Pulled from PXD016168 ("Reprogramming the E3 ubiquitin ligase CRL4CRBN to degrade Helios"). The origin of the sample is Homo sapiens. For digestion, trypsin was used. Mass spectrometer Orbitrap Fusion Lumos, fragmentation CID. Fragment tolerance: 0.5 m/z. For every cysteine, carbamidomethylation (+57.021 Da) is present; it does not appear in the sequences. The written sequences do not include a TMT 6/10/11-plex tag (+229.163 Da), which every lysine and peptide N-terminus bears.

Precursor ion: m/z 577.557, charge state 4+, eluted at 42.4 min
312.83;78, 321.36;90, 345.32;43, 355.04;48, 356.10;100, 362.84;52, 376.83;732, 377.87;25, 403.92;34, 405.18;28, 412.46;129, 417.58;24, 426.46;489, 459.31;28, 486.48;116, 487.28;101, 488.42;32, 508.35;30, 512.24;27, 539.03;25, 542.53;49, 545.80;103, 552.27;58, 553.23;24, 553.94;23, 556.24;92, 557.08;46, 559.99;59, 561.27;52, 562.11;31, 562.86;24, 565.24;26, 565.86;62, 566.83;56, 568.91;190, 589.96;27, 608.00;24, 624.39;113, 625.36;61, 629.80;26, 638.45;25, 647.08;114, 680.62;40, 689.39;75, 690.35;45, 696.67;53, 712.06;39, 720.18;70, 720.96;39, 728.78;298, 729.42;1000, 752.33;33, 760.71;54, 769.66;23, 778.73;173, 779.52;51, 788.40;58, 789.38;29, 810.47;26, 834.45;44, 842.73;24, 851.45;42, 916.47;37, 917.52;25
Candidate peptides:
1. TGVHQVPTENVQVHFTER (high, 99%)
Monoisotopic mass: 2306.1970 Da
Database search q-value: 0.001
Measured neutral mass: 2306.199 Da
Specificity: one end was not made by the enzyme
Peak annotations: 376.83 b5++, 405.18 y3, 426.46 b6++, 486.48 y12+++, 552.27 y4, 553.23 y4 M+1, 556.24 y9-H2O++ or y14-H2O+++, 565.24 y9++, 624.39 b4, 625.36 b4 M+1, 629.80 y10++, 647.08 b10++, 689.39 y5, 728.78 y12++, 752.33 b5, 778.73 y13++, 788.40 y6, 789.38 y6 M+1, 851.45 b6, 916.47 y7, 917.52 y7 M+1